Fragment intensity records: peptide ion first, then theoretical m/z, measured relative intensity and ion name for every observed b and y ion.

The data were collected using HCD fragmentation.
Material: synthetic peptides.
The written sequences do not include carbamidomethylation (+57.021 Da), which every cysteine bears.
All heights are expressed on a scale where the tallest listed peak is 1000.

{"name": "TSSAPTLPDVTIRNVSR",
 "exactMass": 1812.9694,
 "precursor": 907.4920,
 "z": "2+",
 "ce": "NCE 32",
 "peaks": [[175.119, 571, "y1"], [472.785, 1000, "y8²⁺"], [578.825, 286, "y10²⁺"], [734.418, 857, "y13²⁺"], [769.936, 143, "y14²⁺"], [813.452, 286, "y15²⁺"], [944.564, 286, "y8"], [1156.643, 286, "y10"]]}

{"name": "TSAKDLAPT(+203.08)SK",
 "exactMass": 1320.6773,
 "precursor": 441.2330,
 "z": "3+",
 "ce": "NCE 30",
 "peaks": [[147.113, 400, "y1"], [189.087, 630, "b2"], [234.145, 1000, "y2"], [260.124, 80, "b3"], [308.669, 20, "b6²⁺"], [318.166, 30, "y4²⁺"], [344.187, 20, "b7²⁺"], [388.219, 170, "b4"], [392.714, 30, "b8²⁺"], [635.325, 350, "y4"], [687.367, 750, "b7"], [784.420, 80, "b8"]]}

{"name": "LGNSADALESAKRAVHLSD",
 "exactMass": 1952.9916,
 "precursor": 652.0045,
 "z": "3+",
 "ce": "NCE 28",
 "peaks": [[134.045, 40, "y1"], [171.113, 250, "b2"], [221.077, 60, "y2"], [285.156, 160, "b3"], [334.161, 20, "y3"], [372.188, 90, "b4"], [443.225, 30, "b5"], [471.220, 100, "y4"], [542.299, 60, "y10²⁺"], [558.252, 20, "b6"], [570.288, 20, "y5"], [606.820, 70, "y11²⁺"], [641.325, 20, "y6"], [663.362, 140, "y12²⁺"], [698.881, 250, "y13²⁺"], [742.397, 10, "b15²⁺"], [756.394, 570, "y14²⁺"], [791.913, 590, "y15²⁺"], [797.426, 30, "y7"], [810.926, 120, "b16²⁺"], [835.429, 620, "y16²⁺"], [867.468, 40, "b17²⁺"], [871.416, 20, "b9"], [892.450, 480, "y17²⁺"], [920.961, 1000, "y18²⁺"], [925.521, 20, "y8"], [1083.591, 30, "y10"], [1212.633, 20, "y11"]]}